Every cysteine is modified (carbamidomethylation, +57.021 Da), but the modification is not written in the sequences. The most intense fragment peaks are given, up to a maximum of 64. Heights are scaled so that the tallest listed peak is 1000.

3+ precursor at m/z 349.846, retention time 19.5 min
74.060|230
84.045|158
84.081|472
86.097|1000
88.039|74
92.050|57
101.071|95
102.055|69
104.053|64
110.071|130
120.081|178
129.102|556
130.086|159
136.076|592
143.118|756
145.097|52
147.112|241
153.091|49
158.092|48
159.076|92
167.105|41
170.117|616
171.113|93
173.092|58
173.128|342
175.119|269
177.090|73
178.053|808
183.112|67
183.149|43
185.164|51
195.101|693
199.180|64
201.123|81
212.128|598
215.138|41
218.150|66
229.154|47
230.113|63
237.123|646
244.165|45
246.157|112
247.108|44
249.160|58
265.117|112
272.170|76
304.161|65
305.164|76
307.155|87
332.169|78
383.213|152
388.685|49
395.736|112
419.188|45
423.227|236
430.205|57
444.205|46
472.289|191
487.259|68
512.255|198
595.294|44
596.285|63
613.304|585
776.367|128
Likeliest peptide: AVTYTEHAR [0.99]
Chemical formula: C45H70N14O15
Theoretical neutral mass: 1046.5145 Da
Matched intensity: 31%
Cleavages seen: 7 of 8
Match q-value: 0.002
Specificity: one end was not made by the enzyme
Order not fixed by the main ion series: A1-V2
Assigned peaks: 74.060: immonium T, 84.045: immonium E-H2O, 102.055: immonium E, 110.071: immonium H, 136.076: immonium Y, 143.118: a2, 158.092: y1-NH3, 171.113: b2, 175.119: y1, 244.165: a3, 246.157: y2, 307.155: y5(2+), 383.213: y3, 388.685: y6(2+), 430.205: y7-H2O(2+), 512.255: y4, 595.294: y5-H2O, 596.285: y5-NH3, 613.304: y5, 776.367: y6

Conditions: Seawater sequentially filtered (10, 3, 0.2 µm); 0.2 µm filter proteins extracted, TCA precipitated, SDS-PAGE separated into 20 gel slices, in-gel trypsin digestion; label-free LC-MS/MS on Q Exactive. Digestion enzyme: trypsin. Instrument = Q Exactive; fragmentation = HCD.